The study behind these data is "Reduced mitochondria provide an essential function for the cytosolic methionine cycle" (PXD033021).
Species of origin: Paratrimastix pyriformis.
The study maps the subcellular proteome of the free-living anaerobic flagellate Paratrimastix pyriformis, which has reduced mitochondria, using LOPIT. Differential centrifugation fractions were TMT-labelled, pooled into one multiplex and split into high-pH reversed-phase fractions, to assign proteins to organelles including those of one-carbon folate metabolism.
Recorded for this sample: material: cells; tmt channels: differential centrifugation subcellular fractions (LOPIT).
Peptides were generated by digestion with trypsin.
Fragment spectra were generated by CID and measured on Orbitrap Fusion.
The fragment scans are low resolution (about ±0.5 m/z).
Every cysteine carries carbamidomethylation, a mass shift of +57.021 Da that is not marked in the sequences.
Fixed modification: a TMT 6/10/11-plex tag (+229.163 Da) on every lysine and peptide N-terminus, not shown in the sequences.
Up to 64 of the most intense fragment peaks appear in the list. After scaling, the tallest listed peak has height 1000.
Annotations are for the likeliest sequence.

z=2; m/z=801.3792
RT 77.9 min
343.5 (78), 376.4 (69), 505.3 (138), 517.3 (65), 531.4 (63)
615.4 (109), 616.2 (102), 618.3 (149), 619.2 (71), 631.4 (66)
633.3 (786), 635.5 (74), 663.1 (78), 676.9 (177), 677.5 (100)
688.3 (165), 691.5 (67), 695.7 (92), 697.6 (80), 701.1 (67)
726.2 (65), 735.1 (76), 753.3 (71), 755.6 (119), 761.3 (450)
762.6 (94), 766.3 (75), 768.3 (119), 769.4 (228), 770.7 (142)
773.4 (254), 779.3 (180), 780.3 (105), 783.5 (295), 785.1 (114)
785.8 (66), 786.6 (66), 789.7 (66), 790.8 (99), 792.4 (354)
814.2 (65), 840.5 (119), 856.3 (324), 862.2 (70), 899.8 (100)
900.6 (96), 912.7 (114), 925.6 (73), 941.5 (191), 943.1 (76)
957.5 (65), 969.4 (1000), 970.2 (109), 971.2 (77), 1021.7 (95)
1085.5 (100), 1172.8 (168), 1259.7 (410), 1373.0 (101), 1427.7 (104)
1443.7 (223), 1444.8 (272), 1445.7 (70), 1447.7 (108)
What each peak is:
mz,ion
633.3,y(5)
762.6,y(6) +E
925.6,y(7) +Y
1085.5,y(8) +C
1259.7,y(10) +SS
343.5,b(1) +L
517.3,b(3) +SS
677.5,b(4) +C
840.5,b(5) +Y
969.4,b(6) +E
1427.7,b(10)
615.4,y(5)-H2O
941.5,a(6)
792.4,precursor-H2O²⁺
Leading candidate: LSSCYEPMTER (very strong, 99%)
Elemental formula: C64[13C]4H109N16[15N]O23S2
Error: +0.6 ppm
Order not fixed by the main ion series: P7-E10